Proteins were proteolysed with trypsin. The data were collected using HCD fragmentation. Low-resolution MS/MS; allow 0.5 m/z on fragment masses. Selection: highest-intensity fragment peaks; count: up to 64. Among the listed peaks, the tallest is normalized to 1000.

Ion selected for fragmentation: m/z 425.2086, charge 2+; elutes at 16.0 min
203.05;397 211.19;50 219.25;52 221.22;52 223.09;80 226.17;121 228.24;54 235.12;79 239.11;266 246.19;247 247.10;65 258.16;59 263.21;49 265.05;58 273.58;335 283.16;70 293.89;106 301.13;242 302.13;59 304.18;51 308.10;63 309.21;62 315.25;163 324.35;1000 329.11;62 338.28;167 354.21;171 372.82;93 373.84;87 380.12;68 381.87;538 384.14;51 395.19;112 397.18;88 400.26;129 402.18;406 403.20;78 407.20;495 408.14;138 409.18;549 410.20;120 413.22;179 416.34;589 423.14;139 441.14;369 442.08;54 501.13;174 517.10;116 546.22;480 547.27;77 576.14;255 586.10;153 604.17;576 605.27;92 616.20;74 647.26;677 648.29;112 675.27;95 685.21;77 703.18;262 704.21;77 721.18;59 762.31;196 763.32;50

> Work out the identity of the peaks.
246.19: y2 | 409.18: y3 | 546.22: y4 | 273.58: y4²⁺ | 647.26: y5 | 324.35: y5²⁺ | 762.31: y6 | 381.87: y6²⁺ | 203.05: b2 | 304.18: b3 | 441.14: b4 | 604.17: b5 | 703.18: b6 | 423.14: b4-H2O | 586.10: b5-H2O | 685.21: b6-H2O | 576.14: a5 | 675.27: a6 | 416.34: precursor-H2O²⁺ | 410.20: y3 M+1 | 442.08: b4 M+1 | 547.27: y4 M+1 | 605.27: b5 M+1 | 648.29: y5 M+1 | 704.21: b6 M+1 | 763.32: y6 M+1

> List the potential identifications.
SDTHYVK
Probability: 99%

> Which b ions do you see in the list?
b2, b3, b4, b5 and b6.

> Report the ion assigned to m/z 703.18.
m/z: 703.18 | Ion: b6 | Description: the first 6 residues (SDTHYV), charge 1+

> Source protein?
Oligopeptide transport ATP-binding protein OppD (oppD, P24136), residues 314 to 320.